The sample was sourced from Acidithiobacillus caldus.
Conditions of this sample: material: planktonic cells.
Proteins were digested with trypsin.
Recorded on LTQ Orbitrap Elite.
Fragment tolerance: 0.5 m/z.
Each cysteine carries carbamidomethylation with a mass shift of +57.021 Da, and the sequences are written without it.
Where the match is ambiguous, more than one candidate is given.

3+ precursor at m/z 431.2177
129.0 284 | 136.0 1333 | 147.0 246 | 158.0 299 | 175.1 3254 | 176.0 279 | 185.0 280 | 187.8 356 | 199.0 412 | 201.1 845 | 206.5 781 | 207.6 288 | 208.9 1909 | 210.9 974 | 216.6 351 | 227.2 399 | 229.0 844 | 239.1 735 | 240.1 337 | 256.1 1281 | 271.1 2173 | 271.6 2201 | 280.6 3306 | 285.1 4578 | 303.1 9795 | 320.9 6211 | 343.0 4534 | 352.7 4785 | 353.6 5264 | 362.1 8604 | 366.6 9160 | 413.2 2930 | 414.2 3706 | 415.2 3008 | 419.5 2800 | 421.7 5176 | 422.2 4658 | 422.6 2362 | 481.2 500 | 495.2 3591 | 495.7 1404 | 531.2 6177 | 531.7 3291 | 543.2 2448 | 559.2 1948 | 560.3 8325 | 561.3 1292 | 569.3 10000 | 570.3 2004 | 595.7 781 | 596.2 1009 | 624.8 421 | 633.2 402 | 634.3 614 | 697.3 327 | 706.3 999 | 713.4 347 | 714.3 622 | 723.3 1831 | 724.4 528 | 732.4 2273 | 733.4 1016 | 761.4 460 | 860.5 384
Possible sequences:
  VRSPEYQEQR - 0.99
Monoisotopic mass: 1290.6317 Da | Precursor mass error: -0.3 ppm | Explained intensity: 55% | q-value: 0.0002 | Protein's organism: Acidithiobacillus caldus | Measured neutral mass: 1290.631 Da
Explained peaks:
136.0	Y immonium
158.0	y1-NH3
175.1	y1
216.6	y3++
239.1	b2-NH3
256.1	b2
280.6	y4++
285.1	b5++ or y2-H2O
303.1	y2
362.1	y5++
366.6	b6++
421.7	b7-H2O++
495.2	b8++
543.2	y4-NH3
559.2	b9++
560.3	y4
561.3	y4 M+1
569.3	b5
570.3	b5 M+1
706.3	y5-NH3
714.3	b6-H2O
723.3	y5
724.4	y5 M+1
732.4	b6
733.4	b6 M+1
860.5	b7